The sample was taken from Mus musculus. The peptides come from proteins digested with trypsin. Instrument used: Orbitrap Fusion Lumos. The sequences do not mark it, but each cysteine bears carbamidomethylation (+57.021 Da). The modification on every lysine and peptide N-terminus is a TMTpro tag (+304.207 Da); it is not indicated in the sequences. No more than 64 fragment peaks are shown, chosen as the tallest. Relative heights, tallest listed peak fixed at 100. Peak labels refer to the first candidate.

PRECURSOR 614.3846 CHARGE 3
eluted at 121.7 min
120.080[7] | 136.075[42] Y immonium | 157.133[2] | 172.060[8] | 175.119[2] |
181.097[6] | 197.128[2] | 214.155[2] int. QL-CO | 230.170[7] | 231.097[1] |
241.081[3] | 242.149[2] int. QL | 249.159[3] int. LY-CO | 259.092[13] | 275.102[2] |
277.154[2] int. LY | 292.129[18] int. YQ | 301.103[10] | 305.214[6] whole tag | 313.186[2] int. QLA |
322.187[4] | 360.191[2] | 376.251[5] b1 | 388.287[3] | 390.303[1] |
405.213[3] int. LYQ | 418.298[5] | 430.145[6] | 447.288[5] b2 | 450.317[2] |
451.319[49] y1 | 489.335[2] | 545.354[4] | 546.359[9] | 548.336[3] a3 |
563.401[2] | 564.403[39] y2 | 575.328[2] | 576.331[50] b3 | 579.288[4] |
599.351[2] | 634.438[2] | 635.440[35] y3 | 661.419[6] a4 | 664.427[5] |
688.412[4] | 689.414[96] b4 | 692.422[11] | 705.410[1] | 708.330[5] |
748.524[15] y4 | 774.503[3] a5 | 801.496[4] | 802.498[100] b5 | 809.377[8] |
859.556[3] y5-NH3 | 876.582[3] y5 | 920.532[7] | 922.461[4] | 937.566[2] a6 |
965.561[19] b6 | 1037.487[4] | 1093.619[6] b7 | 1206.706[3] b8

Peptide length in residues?
It has 11 residues.

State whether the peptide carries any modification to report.
No, nothing to report.

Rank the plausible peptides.
AAEILYQLALK (confidence 99%)

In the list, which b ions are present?
b1, b2, b3, b4, b5, b6, b7 and b8.

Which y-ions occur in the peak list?
y1, y2, y3, y4 and y5.

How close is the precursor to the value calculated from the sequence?
The error is 0.0 ppm relative to the theoretical m/z of 614.3846.